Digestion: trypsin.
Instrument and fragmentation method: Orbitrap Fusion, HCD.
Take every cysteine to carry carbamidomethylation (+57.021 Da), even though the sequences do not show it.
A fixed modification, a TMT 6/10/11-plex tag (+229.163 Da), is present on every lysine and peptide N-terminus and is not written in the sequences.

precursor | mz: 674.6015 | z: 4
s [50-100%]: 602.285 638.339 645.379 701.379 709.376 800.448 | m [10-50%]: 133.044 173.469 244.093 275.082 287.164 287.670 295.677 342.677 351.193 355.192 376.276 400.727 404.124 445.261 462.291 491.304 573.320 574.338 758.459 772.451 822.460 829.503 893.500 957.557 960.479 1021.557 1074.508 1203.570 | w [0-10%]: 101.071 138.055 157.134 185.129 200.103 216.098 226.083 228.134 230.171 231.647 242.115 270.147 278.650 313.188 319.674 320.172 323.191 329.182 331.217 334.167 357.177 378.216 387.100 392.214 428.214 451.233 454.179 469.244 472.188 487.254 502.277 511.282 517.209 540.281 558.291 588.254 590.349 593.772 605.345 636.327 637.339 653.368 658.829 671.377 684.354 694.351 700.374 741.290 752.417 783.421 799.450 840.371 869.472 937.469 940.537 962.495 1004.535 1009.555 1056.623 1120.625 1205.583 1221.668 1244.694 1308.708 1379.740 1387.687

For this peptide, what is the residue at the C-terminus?
Lysine [K].

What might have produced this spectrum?
TNQQVCNELASTVQALAM[+15.9949]DK - near certain

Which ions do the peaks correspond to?
y1: 376.276
y2: 491.304
y3: 638.339
y3²⁺: 319.674
y4: 709.376
y4²⁺: 355.192
y5: 822.460
y6: 893.500
y7: 1021.557
y7²⁺: 511.282
y8: 1120.625
y9: 1221.668
y10: 1308.708
y11: 1379.740
b1: 331.217
b2: 445.261
b3: 573.320
b4: 701.379
b5: 800.448
b6: 960.479
b8: 1203.570
b10: 1387.687
y3-CH4SO: 574.338
y4-CH4SO: 645.379
y4-CH4SO²⁺: 323.191
y5-CH4SO: 758.459
y6-CH4SO: 829.503
y7-CH4SO: 957.557
y7-NH3: 1004.535
y7-H2O²⁺: 502.277
y8-CH4SO: 1056.623
b4-NH3: 684.354
b5-NH3: 783.421
a5: 772.451
int(LA-CO): 157.134
int(LA): 185.129
int(QA): 200.103
int(NE-CO): 216.098
int(NE-H2O): 226.083
int(QV): 228.134
int(NE): 244.093
int(CN): 275.082
int(QAL): 313.188
int(TVQ): 329.182
int(NEL): 357.177
int(CNE): 404.124
int(NELA): 428.214
int(CNEL): 517.209
imm(Q): 101.071
imm(C(cam)): 133.044
cleaved tag: 230.171

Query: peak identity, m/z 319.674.
At m/z 319.674: y3²⁺, corresponding to the last 3 residues (MDK), charge 2+.